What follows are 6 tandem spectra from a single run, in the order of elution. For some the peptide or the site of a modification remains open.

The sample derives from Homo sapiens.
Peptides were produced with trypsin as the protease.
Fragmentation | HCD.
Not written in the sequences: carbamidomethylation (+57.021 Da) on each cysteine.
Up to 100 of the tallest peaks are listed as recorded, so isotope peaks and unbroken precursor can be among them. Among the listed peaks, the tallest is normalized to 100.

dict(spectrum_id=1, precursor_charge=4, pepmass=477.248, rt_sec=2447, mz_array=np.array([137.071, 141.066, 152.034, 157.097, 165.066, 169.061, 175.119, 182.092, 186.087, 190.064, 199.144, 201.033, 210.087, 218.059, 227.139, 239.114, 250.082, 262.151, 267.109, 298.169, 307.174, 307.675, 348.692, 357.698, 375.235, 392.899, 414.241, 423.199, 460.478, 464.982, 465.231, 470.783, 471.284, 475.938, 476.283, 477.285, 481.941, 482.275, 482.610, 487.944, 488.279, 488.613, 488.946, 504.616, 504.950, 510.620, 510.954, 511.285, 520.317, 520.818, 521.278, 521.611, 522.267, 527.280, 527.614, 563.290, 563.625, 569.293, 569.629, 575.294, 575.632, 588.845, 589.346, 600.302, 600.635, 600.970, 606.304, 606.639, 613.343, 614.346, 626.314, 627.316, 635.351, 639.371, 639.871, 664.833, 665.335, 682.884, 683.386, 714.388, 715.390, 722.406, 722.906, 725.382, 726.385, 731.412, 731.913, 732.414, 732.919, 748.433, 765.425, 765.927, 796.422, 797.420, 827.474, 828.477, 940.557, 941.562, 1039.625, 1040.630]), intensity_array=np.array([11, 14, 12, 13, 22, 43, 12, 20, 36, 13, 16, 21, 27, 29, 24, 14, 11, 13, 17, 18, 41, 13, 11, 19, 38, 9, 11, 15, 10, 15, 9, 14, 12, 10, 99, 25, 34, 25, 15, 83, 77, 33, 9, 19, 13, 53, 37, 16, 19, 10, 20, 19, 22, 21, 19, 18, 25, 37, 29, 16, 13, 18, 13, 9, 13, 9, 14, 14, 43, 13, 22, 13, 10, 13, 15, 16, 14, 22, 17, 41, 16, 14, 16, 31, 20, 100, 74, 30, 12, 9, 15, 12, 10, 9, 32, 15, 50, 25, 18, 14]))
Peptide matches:
- [+42.0106]-GQGCPSTHVLLTHTISR, 99%
Protein: Tumor necrosis factor (TNF, P01375)
Precursor neutral mass: 1904.963 Da
Annotated peaks:
ion	m/z
y1	175.119
int. QG	186.087
int. GC-CO	190.064
b2-H2O	210.087
int. GC	218.059
int. TH	239.114
y2	262.151
b3-H2O	267.109
y5-H2O²⁺	298.169
y5²⁺	307.174
y5²⁺+i	307.675
y6-H2O²⁺	348.692
y6²⁺	357.698
y3	375.235
y10³⁺	392.899
y7²⁺	414.241
int. PSTH	423.199
y8²⁺	470.783
y8²⁺+i	471.284
y13³⁺	487.944
y13³⁺+i	488.279
y13³⁺+2i	488.613
y13³⁺+3i	488.946
y9²⁺	520.317
y9²⁺+i	520.818
int. PSTHV	522.267
y10²⁺	588.845
y10²⁺+i	589.346
y5	613.343
y5+i	614.346
int. PSTHVL	635.351
y11²⁺	639.371
y11²⁺+i	639.871
y12²⁺	682.884
y12²⁺+i	683.386
y6	714.388
y6+i	715.390
y13-H2O²⁺	722.406
y13-NH3²⁺	722.906
y13²⁺	731.412
y13²⁺+i	731.913
y13²⁺+2i	732.414
y13²⁺+3i	732.919
y7	827.474
y7+i	828.477
y8	940.557
y8+i	941.562
y9	1039.625
y9+i	1040.630

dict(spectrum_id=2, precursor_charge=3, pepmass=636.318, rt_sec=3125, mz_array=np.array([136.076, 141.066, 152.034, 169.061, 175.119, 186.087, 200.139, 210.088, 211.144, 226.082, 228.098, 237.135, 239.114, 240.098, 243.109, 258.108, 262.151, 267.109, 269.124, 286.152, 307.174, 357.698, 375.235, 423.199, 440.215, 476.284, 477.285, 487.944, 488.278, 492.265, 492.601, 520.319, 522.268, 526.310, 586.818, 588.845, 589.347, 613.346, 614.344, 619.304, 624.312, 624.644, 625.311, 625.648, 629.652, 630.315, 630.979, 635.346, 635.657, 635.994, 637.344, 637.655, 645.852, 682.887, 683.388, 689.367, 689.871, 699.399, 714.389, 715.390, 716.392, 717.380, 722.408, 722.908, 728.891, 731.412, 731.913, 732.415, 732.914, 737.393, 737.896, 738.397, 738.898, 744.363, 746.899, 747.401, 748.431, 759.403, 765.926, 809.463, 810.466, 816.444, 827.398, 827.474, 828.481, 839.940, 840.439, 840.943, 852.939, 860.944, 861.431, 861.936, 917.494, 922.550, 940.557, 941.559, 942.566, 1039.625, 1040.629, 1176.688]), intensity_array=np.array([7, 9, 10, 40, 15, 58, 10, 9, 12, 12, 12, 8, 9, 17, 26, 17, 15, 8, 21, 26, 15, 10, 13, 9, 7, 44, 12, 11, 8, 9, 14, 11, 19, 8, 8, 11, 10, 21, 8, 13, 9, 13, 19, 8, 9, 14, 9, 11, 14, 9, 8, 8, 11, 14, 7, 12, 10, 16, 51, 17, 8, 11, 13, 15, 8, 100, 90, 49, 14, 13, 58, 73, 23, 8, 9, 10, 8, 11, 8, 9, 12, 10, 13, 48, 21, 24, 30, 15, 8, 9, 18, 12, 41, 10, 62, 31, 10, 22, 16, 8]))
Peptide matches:
- [+43.0058]-GQGCPSTHVLLTHTISR, 90%
Protein: Tumor necrosis factor (TNF, P01375)
Precursor neutral mass: 1905.932 Da
Annotated peaks:
ion	m/z
y1	175.119
y2	262.151
y5²⁺	307.174
y6²⁺	357.698
y3	375.235
int. PSTH	423.199
y4	476.284
y4+i	477.285
y9²⁺	520.319
int. PSTHV	522.268
y10²⁺	588.845
y10²⁺+i	589.347
y5	613.346
y5+i	614.344
parent-H2O³⁺	630.315
y12²⁺	682.887
y12²⁺+i	683.388
y6	714.389
y6+i	715.390
y6+2i	716.392
y13-H2O²⁺	722.408
y13-H2O²⁺+i	722.908
y13²⁺	731.412
y13²⁺+i	731.913
y13²⁺+2i	732.415
y13²⁺+3i	732.914
y7-H2O	809.463
y7	827.474
y7+i	828.481
y15²⁺	839.940
y15²⁺+i	840.439
y15²⁺+2i	840.943
y8-H2O	922.550
y8	940.557
y8+i	941.559
y8+2i	942.566
y9	1039.625
y9+i	1040.629
y10	1176.688

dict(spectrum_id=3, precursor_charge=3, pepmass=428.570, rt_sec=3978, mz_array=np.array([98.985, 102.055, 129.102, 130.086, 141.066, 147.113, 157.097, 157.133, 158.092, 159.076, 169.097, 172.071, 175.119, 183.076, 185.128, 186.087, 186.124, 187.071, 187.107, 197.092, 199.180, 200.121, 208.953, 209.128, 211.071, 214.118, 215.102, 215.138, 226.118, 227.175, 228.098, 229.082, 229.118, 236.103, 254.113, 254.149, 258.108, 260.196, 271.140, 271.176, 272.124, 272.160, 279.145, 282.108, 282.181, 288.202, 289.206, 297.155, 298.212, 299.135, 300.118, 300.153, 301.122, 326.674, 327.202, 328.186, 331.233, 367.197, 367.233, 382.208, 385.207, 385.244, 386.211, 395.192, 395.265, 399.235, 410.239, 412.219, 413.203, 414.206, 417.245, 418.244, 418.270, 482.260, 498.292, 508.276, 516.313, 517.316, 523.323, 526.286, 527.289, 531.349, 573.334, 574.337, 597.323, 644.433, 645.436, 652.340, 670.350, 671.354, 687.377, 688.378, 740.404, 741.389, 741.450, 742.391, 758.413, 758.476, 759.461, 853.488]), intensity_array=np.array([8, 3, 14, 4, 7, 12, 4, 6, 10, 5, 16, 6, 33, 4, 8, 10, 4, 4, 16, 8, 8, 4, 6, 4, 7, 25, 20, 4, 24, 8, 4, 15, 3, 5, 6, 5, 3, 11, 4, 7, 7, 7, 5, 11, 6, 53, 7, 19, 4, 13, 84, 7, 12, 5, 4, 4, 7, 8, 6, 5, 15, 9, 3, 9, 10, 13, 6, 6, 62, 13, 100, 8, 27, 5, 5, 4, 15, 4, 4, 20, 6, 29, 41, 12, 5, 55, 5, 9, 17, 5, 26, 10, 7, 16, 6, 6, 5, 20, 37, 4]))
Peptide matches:
- [+43.0058]-ANALLANGVELR, 90%
Protein: Tumor necrosis factor (TNF, P01375)
Precursor neutral mass: 1282.688 Da
Annotated peaks:
ion	m/z
imm. E	102.055
y1-NH3	158.092
y1	175.119
y3-H2O²⁺	200.121
y3²⁺	209.128
int. NGV	271.140
y2-NH3	271.176
y2	288.202
y2+i	289.206
int. ALL	298.212
y3-H2O	399.235
y3	417.245
y3+i	418.244
y4	516.313
y4+i	517.316
y5	573.334
y5+i	574.337
y6-NH3	670.350
y6-NH3+i	671.354
y6	687.377
y6+i	688.378
y7-H2O	740.404
y7-NH3	741.389
y7-NH3+i	742.391
y7	758.413
y8-H2O	853.488

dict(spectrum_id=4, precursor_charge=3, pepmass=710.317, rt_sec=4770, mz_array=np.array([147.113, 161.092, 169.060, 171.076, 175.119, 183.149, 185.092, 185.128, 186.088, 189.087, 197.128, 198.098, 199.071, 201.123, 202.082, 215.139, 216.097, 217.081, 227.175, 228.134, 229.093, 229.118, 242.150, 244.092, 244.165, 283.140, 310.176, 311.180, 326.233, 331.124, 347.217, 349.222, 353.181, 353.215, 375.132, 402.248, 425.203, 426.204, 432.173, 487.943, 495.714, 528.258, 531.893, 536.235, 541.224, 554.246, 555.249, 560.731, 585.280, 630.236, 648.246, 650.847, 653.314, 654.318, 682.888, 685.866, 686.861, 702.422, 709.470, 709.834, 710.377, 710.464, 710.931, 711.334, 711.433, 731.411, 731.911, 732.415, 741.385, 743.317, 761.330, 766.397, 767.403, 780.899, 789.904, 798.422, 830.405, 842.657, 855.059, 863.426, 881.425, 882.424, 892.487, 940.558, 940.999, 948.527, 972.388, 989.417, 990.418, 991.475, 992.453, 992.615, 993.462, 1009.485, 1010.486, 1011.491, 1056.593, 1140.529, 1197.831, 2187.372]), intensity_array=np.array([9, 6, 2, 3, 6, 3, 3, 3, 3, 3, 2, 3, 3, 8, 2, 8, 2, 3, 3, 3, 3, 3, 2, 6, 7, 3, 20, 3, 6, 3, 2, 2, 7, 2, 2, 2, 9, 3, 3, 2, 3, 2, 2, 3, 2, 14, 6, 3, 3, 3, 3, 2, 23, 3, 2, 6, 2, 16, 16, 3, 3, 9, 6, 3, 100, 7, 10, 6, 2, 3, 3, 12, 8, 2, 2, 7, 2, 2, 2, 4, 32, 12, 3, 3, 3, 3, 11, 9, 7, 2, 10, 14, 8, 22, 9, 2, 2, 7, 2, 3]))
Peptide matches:
- TSQN[+0.9840]SELNNMQDLVEDYK, 70%
- TSQ[+0.9840]NSELNNMQDLVEDYK, 30%
Protein: Keratin, type II cytoskeletal 2 epidermal (KRT2, P35908)
Precursor neutral mass: 2127.929 Da
Annotated peaks (best match):
ion	m/z
y1	147.113
a2	161.092
b2-H2O	171.076
b2	189.087
int. SE-H2O	199.071
int. DL-CO	201.123
int. SQ	216.097
int. SE	217.081
int. LN	228.134
int. NN	229.093
int. DL	229.118
int. QN[+0.9840]	244.092
y2	310.176
y2+i	311.180
int. SQN[+0.9840]	331.124
int. MQD	375.132
y3	425.203
y3+i	426.204
b4	432.173
y4-H2O	536.235
y4	554.246
y4+i	555.249
b6-H2O	630.236
b6	648.246
y5	653.314
y5+i	654.318
b7-H2O	743.317
b7	761.330
y6	766.397
y6+i	767.403
y7	881.425
y7+i	882.424
b9-NH3	972.388
b9	989.417
b9+i	990.418
y8-H2O	991.475
y8-NH3	992.453
y8-NH3+i	993.462
y8	1009.485
y8+i	1010.486
y8+2i	1011.491
y9	1140.529

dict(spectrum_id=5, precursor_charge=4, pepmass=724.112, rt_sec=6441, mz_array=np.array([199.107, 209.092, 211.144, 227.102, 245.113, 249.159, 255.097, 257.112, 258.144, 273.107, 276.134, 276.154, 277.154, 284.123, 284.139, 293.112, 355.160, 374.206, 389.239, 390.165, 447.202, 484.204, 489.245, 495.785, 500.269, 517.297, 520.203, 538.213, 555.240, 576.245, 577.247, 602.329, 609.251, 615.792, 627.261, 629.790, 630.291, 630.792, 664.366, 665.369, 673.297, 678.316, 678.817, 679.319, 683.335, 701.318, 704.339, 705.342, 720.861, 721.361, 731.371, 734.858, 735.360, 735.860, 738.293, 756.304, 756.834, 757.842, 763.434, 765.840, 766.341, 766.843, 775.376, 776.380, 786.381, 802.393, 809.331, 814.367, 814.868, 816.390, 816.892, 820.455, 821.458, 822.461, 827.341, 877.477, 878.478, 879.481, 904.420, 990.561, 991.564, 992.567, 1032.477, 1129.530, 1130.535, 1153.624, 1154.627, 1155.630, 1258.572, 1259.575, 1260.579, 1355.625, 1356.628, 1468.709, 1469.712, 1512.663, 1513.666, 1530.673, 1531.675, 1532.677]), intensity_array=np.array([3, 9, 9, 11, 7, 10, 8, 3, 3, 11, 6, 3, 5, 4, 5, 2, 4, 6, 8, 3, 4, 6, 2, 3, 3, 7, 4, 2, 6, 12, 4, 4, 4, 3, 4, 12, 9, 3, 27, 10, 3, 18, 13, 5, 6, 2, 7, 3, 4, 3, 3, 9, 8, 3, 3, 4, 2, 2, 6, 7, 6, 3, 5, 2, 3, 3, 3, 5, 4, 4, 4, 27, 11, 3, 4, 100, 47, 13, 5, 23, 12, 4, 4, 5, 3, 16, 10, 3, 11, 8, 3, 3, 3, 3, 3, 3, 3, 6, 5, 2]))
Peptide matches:
- [+42.0106]-ETPEGAEAKPWYEPIYLGGVFQLEK, 99%
Protein: Tumor necrosis factor (TNF, P01375)
Precursor neutral mass: 2892.419 Da
Annotated peaks:
ion	m/z
int. TP	199.107
int. PE-H2O	209.092
int. PI	211.144
int. PE	227.102
a2	245.113
int. IY-CO	249.159
b2-H2O	255.097
y2-H2O	258.144
b2	273.107
int. FQ	276.134
y2	276.154
int. IY	277.154
int. PEG	284.123
int. PW	284.139
int. YE	293.112
int. PEGA	355.160
int. PIY	374.206
y3	389.239
int. YEP	390.165
int. PWY	447.202
int. PEGAE	484.204
y9²⁺	495.785
y4-NH3	500.269
y4	517.297
b5-H2O	538.213
int. PEGAEA	555.240
int. PWYE	576.245
int. PWYE+i	577.247
b6-H2O	609.251
b6	627.261
y5	664.366
y5+i	665.369
int. PWYEP	673.297
b12²⁺	701.318
b7-H2O	738.293
b7	756.304
b13-H2O²⁺	756.834
y6	763.434
b13²⁺	765.840
b13²⁺+i	766.341
b13²⁺+2i	766.843
int. PWYEPI	786.381
b8-H2O	809.331
b14²⁺	814.367
b14²⁺+i	814.868
y7	820.455
y7+i	821.458
y7+2i	822.461
b8	827.341
y8	877.477
y8+i	878.478
y8+2i	879.481
y9	990.561
y9+i	991.564
y9+2i	992.567
y10	1153.624
y10+i	1154.627
y10+2i	1155.630
b13-H2O	1512.663
b13-H2O+i	1513.666
b13	1530.673
b13+i	1531.675
b13+2i	1532.677

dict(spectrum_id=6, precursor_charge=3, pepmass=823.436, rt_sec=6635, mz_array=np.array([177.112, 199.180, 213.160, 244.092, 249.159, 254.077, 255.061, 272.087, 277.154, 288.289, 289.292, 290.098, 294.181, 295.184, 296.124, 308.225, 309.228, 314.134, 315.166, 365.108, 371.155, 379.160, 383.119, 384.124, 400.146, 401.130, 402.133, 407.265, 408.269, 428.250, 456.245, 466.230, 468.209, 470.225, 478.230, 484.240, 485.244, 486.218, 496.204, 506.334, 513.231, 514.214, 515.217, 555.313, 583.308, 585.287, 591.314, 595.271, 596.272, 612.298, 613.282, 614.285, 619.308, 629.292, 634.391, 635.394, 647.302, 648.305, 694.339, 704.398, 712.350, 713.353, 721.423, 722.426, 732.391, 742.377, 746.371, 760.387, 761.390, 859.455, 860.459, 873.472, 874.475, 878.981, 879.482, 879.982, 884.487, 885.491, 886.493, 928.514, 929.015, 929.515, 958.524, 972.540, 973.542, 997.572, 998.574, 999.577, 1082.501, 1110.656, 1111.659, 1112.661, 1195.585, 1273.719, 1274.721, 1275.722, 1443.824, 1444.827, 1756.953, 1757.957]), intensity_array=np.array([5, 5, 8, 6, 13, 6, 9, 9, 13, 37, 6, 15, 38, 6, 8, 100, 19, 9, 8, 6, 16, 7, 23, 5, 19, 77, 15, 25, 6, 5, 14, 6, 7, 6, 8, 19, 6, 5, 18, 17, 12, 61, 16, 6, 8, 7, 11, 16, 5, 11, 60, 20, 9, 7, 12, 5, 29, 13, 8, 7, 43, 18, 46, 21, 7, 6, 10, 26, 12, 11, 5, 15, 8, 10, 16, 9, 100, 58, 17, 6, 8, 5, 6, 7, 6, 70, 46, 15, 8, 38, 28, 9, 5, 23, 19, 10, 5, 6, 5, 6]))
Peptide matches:
- [+43.0058]-DNQLVVPSEGLYLIYSQVLFK, 90%
Protein: Tumor necrosis factor (TNF, P01375)
Precursor neutral mass: 2467.286 Da
Annotated peaks:
ion	m/z
y2-NH3	277.154
y2	294.181
y2+i	295.184
int. PSE-H2O	296.124
int. PSE	314.134
int. SQV	315.166
int. PSEG	371.155
int. YSQ	379.160
y3	407.265
y3+i	408.269
int. SQVL	428.250
int. YSQV	478.230
int. PSEGL	484.240
int. PSEGL+i	485.244
y4	506.334
y5	634.391
y5+i	635.394
int. PSEGLY	647.302
int. PSEGLY+i	648.305
y6-NH3	704.398
y6	721.423
y6+i	722.426
y15²⁺	878.981
y15²⁺+i	879.482
y15²⁺+2i	879.982
y7	884.487
y7+i	885.491
y7+2i	886.493
y16²⁺	928.514
y16²⁺+i	929.015
y16²⁺+2i	929.515
y8	997.572
y8+i	998.574
y8+2i	999.577
y9	1110.656
y9+i	1111.659
y9+2i	1112.661
b11	1195.585
y10	1273.719
y10+i	1274.721
y10+2i	1275.722
y12	1443.824
y12+i	1444.827
y15	1756.953
y15+i	1757.957